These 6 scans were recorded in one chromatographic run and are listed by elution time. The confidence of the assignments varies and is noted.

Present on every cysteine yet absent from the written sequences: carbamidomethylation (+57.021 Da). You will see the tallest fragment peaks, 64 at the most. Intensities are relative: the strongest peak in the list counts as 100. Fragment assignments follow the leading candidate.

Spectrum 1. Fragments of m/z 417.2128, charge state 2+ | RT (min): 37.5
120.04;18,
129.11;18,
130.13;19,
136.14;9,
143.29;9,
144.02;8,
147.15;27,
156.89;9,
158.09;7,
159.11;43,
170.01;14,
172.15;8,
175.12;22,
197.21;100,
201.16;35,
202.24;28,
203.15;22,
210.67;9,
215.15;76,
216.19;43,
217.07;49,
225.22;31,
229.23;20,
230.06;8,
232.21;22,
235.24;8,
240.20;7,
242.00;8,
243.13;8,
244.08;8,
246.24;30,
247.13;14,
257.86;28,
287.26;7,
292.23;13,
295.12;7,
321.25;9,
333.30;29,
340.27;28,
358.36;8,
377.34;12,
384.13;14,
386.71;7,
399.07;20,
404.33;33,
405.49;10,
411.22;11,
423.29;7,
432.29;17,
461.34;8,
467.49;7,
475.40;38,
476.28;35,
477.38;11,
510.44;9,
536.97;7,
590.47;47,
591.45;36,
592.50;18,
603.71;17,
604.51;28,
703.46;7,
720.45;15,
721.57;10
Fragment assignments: -
Rank 1: no confident match
Neutral mass: 832.411 Da

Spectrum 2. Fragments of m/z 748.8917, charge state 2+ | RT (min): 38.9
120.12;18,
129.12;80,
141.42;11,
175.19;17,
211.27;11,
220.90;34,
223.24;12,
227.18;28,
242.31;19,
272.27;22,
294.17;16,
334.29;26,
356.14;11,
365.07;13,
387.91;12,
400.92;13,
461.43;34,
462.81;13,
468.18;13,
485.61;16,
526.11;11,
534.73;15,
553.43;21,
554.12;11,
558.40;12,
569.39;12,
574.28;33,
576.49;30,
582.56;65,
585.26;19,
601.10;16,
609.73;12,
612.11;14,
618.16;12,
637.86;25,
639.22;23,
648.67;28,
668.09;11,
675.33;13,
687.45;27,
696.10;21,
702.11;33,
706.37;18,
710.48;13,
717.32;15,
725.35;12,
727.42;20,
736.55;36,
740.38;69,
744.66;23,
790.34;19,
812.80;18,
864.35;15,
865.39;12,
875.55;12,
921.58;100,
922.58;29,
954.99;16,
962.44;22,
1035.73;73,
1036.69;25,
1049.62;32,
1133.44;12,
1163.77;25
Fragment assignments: y9 (921.58); y9^2 (461.43); y10 (1035.73); y11 (1163.77); y11^2 (582.56); y12^2 (639.22); b3 (334.29); b5 (576.49); b7 (744.66); b5-H2O (558.40); prec-H2O^2 (740.38); immonium F (120.12); y9 iso1 (922.58); y10 iso1 (1036.69)
Rank 1: GYLKNPASTEAAFK
P(correct): 0.85
Neutral mass: 1495.769 Da; Stretches of unproven order: G1-Y2, P6-A7, S8-K14

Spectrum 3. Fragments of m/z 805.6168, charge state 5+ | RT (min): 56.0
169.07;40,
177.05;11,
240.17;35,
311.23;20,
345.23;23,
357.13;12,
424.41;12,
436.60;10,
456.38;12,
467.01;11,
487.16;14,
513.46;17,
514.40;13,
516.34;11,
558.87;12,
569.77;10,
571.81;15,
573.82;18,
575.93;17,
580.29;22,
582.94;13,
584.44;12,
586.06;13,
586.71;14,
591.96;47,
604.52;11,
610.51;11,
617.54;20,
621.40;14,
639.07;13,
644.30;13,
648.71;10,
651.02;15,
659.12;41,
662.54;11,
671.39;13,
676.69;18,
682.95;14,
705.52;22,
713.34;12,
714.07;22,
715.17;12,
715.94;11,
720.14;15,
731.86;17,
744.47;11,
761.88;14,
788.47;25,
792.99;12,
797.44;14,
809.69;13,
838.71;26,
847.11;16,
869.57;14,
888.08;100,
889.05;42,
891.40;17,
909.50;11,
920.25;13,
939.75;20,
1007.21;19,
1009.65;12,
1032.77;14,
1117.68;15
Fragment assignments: -
Rank 1: no peptide assigned
Neutral mass: 4023.048 Da

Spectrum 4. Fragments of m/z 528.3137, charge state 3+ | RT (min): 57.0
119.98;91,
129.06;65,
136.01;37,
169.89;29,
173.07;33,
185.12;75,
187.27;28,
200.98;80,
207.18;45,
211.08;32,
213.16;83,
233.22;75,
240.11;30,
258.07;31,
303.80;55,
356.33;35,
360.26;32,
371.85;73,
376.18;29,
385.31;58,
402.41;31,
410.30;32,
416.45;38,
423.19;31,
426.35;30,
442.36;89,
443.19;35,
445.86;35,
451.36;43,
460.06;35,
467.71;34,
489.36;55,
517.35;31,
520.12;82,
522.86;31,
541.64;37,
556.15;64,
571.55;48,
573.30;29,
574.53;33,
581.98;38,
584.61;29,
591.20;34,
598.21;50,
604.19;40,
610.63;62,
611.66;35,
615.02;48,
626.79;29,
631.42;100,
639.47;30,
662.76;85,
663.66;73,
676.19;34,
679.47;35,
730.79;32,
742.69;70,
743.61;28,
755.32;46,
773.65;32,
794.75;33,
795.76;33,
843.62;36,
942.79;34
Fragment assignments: -
Rank 1: no reliable match
Neutral mass: 1581.919 Da

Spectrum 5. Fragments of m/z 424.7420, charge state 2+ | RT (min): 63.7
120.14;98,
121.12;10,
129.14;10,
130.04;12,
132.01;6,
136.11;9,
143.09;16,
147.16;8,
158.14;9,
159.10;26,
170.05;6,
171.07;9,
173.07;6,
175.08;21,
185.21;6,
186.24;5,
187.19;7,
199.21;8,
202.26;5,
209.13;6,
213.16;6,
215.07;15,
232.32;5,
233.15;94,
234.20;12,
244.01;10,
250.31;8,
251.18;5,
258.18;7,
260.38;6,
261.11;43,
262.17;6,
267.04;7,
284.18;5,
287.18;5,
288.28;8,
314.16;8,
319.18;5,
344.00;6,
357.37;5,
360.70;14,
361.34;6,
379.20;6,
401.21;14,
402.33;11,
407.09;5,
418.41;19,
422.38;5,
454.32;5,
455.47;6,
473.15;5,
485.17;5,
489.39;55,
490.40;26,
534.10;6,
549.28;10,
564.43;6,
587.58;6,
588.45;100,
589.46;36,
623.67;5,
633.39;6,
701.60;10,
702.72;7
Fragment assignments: y1 (175.08); y2 (232.32); y3 (418.41); y4 (489.39); y5 (588.45); y6 (701.60); b2 (261.11); y1-NH3 (158.14); a2 (233.15); immonium W (159.10); y5 iso1 (589.46)
Rank 1: FLVAWGR
P(correct): 0.95
Neutral mass: 847.469 Da; Stretches of unproven order: none

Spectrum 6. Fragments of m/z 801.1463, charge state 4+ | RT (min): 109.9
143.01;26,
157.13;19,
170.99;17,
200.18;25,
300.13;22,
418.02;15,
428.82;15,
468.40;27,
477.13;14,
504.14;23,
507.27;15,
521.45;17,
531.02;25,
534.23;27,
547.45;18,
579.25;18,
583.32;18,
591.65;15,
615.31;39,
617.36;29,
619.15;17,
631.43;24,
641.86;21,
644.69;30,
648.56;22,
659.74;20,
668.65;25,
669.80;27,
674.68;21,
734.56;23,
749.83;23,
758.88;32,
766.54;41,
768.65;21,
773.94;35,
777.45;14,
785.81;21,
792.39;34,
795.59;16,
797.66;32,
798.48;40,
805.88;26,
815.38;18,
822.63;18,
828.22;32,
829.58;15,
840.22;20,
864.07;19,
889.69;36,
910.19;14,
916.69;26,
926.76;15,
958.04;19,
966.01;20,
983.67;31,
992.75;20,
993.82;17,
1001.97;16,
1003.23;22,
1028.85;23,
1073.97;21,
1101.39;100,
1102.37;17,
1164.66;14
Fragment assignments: -
Rank 1: unassigned
Neutral mass: 3200.556 Da

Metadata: The sample material stems from Methylorubrum extorquens PA1. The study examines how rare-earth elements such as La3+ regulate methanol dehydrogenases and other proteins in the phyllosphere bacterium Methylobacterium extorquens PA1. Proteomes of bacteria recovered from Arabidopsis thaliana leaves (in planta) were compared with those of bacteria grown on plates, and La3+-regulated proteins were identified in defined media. Conditions of this sample: strain: PA1; material: bacterial cells. The protease here was trypsin. The instrument was Orbitrap Fusion, and the fragmentation method was HCD. Fragment tolerance: 0.5 m/z.